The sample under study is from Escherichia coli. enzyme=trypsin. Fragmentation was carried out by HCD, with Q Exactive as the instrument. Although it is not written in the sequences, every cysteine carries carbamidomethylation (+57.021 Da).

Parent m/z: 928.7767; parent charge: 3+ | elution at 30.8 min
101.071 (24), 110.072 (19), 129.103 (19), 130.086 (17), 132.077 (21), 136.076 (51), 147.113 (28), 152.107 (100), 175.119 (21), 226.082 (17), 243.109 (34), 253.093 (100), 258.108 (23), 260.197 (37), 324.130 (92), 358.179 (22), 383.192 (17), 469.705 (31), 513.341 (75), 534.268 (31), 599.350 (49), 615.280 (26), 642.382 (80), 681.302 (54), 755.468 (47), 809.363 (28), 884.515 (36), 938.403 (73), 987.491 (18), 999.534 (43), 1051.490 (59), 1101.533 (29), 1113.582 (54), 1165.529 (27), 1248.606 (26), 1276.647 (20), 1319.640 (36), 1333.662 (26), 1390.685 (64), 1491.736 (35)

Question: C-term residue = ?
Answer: Lysine, K.

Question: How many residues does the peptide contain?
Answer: The peptide has 24 residues.

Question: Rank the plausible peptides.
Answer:
1) DHAPLM(ox)QEINQTGGYNDEIEGK(cr)LK 0.99

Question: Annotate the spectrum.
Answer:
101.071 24 imm(Q)
110.072 19 imm(H)
129.103 19 y1-18
130.086 17 y1-17
132.077 21 ?
136.076 51 imm(Y)
147.113 28 y1
152.107 100 ?
175.119 21 ?
226.082 17 ?
243.109 34 NQ internal
253.093 100 b2
258.108 23 QE internal
260.197 37 y2
324.130 92 b3
358.179 22 PLM(ox) internal
383.192 17 EGK(cr) internal
469.705 31 b8(2+)
513.341 75 y4
534.268 31 b5
599.350 49 ?
615.280 26 PLM(ox)QE internal
642.382 80 y5
681.302 54 b6
755.468 47 y6
809.363 28 b7
884.515 36 y7
938.403 73 b8
987.491 18 b9-64
999.534 43 y8
1051.490 59 b9
1101.533 29 b10-64
1113.582 54 y9
1165.529 27 b10
1248.606 26 ?
1276.647 20 y10
1319.640 36 ?
1333.662 26 y11
1390.685 64 y12
1491.736 35 y13

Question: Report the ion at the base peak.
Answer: Peak m/z 253.093 -> b2: the first 2 residues (DH), charge 1+.